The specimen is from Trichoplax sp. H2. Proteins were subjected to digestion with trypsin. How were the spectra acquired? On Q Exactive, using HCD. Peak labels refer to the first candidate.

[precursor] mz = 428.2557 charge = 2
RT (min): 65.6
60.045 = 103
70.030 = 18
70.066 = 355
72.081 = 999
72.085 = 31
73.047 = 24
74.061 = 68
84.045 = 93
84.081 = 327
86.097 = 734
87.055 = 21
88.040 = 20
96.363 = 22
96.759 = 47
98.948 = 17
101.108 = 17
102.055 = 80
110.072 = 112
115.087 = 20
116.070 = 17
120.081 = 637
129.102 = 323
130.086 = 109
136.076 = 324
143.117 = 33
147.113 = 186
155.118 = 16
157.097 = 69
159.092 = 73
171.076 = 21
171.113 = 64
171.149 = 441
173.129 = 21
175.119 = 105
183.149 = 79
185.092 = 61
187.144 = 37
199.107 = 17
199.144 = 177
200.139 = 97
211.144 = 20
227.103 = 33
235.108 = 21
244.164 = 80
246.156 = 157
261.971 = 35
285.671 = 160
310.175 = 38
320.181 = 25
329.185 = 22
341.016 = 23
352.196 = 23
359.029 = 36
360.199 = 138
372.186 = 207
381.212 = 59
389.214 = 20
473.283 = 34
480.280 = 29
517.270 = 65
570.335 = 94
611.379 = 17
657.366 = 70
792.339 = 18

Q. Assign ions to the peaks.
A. 175.119 [y1]; 360.199 [y3]; 473.283 [y4]; 570.335 [y5]; 285.671 [y5++]; 657.366 [y6]; 329.185 [y6++]; 199.144 [b2]; 320.181 [y6-H2O++]; 171.149 [a2]; 157.097 [SP-CO internal]; 183.149 [PI-CO internal]; 185.092 [SP internal]; 211.144 [PI internal]; 60.045 [imm. S]; 70.066 [imm. P]; 72.081 [imm. V]; 86.097 [imm. L/I]; 87.055 [imm. N]

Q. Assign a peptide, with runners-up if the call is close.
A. VVSPIANR - 95%